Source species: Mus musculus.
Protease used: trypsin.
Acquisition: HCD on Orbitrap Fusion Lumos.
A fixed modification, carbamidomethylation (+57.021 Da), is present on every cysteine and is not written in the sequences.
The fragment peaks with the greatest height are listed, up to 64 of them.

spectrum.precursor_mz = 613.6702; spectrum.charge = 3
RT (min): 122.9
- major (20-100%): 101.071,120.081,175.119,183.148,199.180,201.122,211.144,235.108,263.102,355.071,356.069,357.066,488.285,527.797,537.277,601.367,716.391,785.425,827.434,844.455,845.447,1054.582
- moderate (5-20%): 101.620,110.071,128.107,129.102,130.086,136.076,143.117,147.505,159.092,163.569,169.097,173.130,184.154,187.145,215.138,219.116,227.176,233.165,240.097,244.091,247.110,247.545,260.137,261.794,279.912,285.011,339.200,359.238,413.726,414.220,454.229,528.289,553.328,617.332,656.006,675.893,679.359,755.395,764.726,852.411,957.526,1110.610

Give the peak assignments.
| m/z | ion |
|---|---|
| 175.119 | y1+ +R |
| 359.238 | y3+ +AL |
| 488.285 | y4+ +E |
| 601.367 | y5+ +L |
| 716.391 | y6+ +D |
| 844.455 | y7+ +Q |
| 957.526 | y8+ +I |
| 1054.582 | y9+ +P |
| 527.797 | y9++ |
| 201.122 | b2+ +LS |
| 617.332 | b6+ |
| 785.425 | b8+ +PA |
| 827.434 | y7-NH3+ |
| 413.726 | y7-H2O++ |
| 414.220 | y7-NH3++ |
| 173.130 | a2+ |
| 339.200 | int. PIQ |
| 454.229 | int. PIQD |
| 101.071 | Q immonium |

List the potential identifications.
LSGIM[Oxidation]VPAPIQDLEALR
Probability correct: 99%